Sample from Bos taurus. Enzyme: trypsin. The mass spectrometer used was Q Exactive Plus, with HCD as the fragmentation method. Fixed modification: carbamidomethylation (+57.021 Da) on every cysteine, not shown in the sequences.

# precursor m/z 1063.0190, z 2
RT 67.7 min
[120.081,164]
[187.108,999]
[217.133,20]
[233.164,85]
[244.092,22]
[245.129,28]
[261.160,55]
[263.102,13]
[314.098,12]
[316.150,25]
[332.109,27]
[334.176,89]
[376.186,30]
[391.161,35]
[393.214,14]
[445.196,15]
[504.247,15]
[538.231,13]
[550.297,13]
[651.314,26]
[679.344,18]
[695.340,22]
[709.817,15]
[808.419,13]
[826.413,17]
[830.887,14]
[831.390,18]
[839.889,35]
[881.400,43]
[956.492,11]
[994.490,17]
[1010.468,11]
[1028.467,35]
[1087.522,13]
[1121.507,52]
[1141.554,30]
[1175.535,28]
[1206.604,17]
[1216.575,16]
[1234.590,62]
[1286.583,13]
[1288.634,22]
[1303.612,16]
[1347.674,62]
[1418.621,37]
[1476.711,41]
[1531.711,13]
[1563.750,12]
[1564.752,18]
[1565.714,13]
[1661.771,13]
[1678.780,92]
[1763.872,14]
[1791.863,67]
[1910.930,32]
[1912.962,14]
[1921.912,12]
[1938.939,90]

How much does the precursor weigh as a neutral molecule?
The value is 2124.023 Da, the product of (m/z − 1.00728) and 2.

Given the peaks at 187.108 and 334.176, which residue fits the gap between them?
The distance between the peaks is 147.068, which fits the residue mass of phenylalanine (F), 147.068.

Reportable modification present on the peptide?
No.

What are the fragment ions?
187.108 y2 +PA; 334.176 y3 +F; 261.160 b2 +LF; 376.186 b3 +D; 504.247 b4 +Q; 651.314 b5 +F; 1121.507 b9; 1234.590 b10 +L; 1347.674 b11 +L; 1476.711 b12 +E; 1563.750 b13 +S; 1678.780 b14 +D; 839.889 b14(2+); 1791.863 b15 +L; 1938.939 b16 +F; 1216.575 b10-18; 830.887 b14-18(2+); 1921.912 b16-17; 233.164 a2; 1763.872 a15; 1910.930 a16; 217.133 int. FP-28; 244.092 int. DQ; 245.129 int. FP; 263.102 int. FD; 314.098 int. ESD-18; 316.150 int. SDL; 332.109 int. ESD; 391.161 int. FDQ; 445.196 int. LESD; 538.231 int. FDQF; 120.081 imm(F); 831.390 b14-18(2+) M+1; 1564.752 b13 M+1

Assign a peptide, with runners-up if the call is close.
LFDQFFGEHLLESDLFPA [high]

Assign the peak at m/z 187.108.
mz=187.108; ion=y2; description=the last 2 residues (PA), charge 1+

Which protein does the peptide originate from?
Alpha-crystallin B chain (CRYAB, P02510), residues 23 to 40.